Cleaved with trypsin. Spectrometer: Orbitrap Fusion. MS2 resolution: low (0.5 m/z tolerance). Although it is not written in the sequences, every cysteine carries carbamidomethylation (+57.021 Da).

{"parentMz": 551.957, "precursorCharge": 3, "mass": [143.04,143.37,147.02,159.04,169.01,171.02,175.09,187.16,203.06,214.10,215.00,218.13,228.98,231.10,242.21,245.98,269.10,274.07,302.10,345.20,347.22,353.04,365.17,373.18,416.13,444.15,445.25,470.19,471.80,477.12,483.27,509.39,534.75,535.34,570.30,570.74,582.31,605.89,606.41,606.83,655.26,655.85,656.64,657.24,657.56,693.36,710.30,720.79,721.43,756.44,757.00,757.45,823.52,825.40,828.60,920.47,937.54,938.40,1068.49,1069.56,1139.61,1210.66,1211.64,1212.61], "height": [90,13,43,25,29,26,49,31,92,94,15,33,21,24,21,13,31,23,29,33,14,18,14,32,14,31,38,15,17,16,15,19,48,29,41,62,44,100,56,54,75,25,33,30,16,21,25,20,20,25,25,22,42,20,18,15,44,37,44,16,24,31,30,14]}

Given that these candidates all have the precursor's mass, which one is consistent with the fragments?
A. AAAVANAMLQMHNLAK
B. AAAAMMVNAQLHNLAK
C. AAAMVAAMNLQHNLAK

Choose C, AAAMVAAMNLQHNLAK. b and y ions matched to peaks: 8 for A, 10 for B and 20 for C.

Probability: 0.99
Annotation: 147.02 y1 | 218.13 y2 | 445.25 y4 | 582.31 y5 | 710.30 y6 | 823.52 y7 | 937.54 y8 | 1068.49 y9 | 534.75 y9 2+ | 1139.61 y10 | 570.74 y10 2+ | 1210.66 y11 | 605.89 y11 2+ | 655.26 y12 2+ | 720.79 y13 2+ | 756.44 y14 2+ | 143.04 b2 | 214.10 b3 | 345.20 b4 | 444.15 b5 | 416.13 b9 2+ | 693.36 y6-NH3 | 920.47 y8-NH3 | 1069.56 y9 13C